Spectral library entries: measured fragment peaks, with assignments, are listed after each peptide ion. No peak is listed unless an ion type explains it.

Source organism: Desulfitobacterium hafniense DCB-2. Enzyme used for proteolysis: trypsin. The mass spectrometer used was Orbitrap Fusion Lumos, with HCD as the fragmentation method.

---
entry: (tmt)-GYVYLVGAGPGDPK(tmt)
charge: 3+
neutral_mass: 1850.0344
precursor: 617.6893
Mz: [136.076, 230.171, 270.110, 327.132, 376.278, 450.258, 473.332, 549.327, 712.391, 825.476, 924.545, 981.566]
abundance: [0.10, 0.60, 0.13, 0.09, 0.60, 0.14, 1.00, 0.31, 0.60, 0.42, 0.08, 0.09]
ann: ["immonium Y", "intact tag", "internal-PGD", "internal-GPGD", "y1", "b2", "y2", "b3", "b4", "b5", "b6", "b7"]
Certainty: almost certain

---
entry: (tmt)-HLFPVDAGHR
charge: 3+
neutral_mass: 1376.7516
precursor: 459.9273
Mz: [110.072, 120.082, 158.094, 167.094, 169.135, 175.120, 184.119, 195.089, 197.130, 230.172, 240.662, 266.127, 295.153, 312.158, 312.180, 314.197, 339.237, 352.175, 367.232, 369.202, 381.154, 423.213, 440.239, 452.322, 480.317, 538.240, 555.267, 599.391, 627.386, 654.336, 751.389]
abundance: [0.19, 0.54, 0.05, 0.03, 0.26, 0.26, 0.04, 0.07, 0.05, 0.30, 0.03, 0.04, 0.06, 0.09, 0.03, 0.03, 0.17, 0.05, 1.00, 0.08, 0.04, 0.06, 0.53, 0.10, 0.70, 0.06, 0.46, 0.08, 0.29, 0.20, 0.28]
ann: ["immonium H", "immonium F", "y1-NH3", "internal-GH-CO", "internal-PV-CO", "y1", "b1²⁺", "internal-GH", "internal-PV", "intact tag", "b2²⁺", "internal-AGH", "y2-NH3", "internal-PVD", "y2", "b3²⁺", "a1", "y3-NH3", "b1", "y3", "internal-DAGH", "y4-NH3", "y4", "a2", "b2", "y5-NH3", "y5", "a3", "b3", "y6", "y7"]
Certainty: almost certain

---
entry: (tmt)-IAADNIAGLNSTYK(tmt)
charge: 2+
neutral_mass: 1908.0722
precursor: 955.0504
Mz: [230.171, 301.115, 315.261, 343.256, 372.155, 376.278, 386.299, 414.294, 485.331, 539.342, 600.359, 640.391, 686.408, 697.375, 714.402, 727.423, 799.492, 827.487, 841.466, 898.524, 1011.571, 1040.636, 1068.632, 1082.609, 1182.670, 1195.695, 1309.732, 1566.836]
abundance: [1.00, 0.03, 0.30, 0.43, 0.03, 0.26, 0.05, 0.28, 0.12, 0.15, 0.52, 0.11, 0.06, 0.03, 0.40, 0.14, 0.12, 0.17, 0.13, 0.15, 0.15, 0.06, 0.06, 0.20, 0.04, 0.06, 0.08, 0.04]
ann: ["intact tag", "internal-ADN", "a1", "b1", "internal-AADN", "y1", "a2", "b2", "b3", "y2", "b4", "y3", "a5", "b5-NH3", "b5", "y4", "a6", "b6", "y5", "b7", "y7", "a9", "b9", "y8", "b10", "y9", "y10", "y13"]
Certainty: almost certain

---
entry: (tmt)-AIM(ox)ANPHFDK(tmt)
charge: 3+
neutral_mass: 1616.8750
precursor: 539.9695
Mz: [110.072, 207.125, 230.172, 235.120, 273.214, 301.209, 376.278, 386.299, 388.221, 414.294, 436.749, 491.306, 497.332, 518.637, 561.331, 568.369, 632.368, 638.375, 682.413, 746.411, 775.435, 872.488]
abundance: [0.52, 0.25, 0.48, 0.23, 0.07, 0.17, 0.51, 0.24, 0.22, 0.33, 0.17, 0.40, 0.19, 0.09, 0.16, 0.24, 0.12, 1.00, 0.63, 0.31, 0.22, 0.14]
ann: ["immonium H", "internal-PH-CO", "intact tag", "internal-PH", "a1", "b1", "y1", "a2", "y4²⁺", "b2", "y5²⁺", "y2", "b3-CH4SO", "precursor-CH4SO³⁺", "b3", "b4-CH4SO", "b4", "y3", "b5-CH4SO", "b5", "y4", "y5"]
Certainty: almost certain

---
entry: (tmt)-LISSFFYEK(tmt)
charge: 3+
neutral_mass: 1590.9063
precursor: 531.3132
Mz: [120.081, 136.076, 230.171, 315.261, 343.256, 376.278, 428.346, 456.341, 487.310, 505.321, 525.363, 543.374, 602.410, 612.395, 630.406, 668.385, 749.480, 759.464, 777.474, 815.454, 896.549, 924.543]
abundance: [1.00, 0.51, 0.24, 0.06, 0.18, 0.45, 0.02, 0.16, 0.09, 0.51, 0.07, 0.20, 0.09, 0.29, 0.47, 0.39, 0.20, 0.10, 0.30, 0.08, 0.05, 0.09]
ann: ["immonium F", "immonium Y", "intact tag", "a1", "b1", "y1", "a2", "b2", "y2-H2O", "y2", "b3-H2O", "b3", "a4", "b4-H2O", "b4", "y3", "a5", "b5-H2O", "b5", "y4", "a6", "b6"]
Certainty: almost certain